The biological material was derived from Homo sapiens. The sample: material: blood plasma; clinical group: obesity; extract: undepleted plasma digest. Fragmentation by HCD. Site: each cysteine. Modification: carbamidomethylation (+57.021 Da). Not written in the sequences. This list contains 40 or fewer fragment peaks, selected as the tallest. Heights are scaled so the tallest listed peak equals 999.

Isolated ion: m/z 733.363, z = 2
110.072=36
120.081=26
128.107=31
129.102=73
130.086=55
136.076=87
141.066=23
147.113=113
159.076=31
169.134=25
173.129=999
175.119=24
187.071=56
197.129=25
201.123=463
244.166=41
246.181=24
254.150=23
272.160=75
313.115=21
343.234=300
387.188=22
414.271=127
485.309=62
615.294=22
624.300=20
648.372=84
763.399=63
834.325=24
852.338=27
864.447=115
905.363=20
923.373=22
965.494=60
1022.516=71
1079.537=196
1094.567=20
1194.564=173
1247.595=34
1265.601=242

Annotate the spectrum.
y1-H2O = 129.102 | y1-NH3 = 130.086 | Y immonium = 136.076 | internal-GT-H2O = 141.066 | y1 = 147.113 | internal-GT = 159.076 | internal-PV-CO = 169.134 | internal-PV = 197.129 | a2 = 244.166 | y2 = 246.181 | b2-H2O = 254.150 | b2 = 272.160 | y3 = 343.234 | b3 = 387.188 | y4 = 414.271 | y5 = 485.309 | y6 = 648.372 | y7 = 763.399 | y8 = 864.447 | y9 = 965.494 | y10 = 1022.516 | y11 = 1079.537 | y12 = 1194.564

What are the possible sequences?
[Acetyl]-KTDGGTTDYAAPVK, fairly high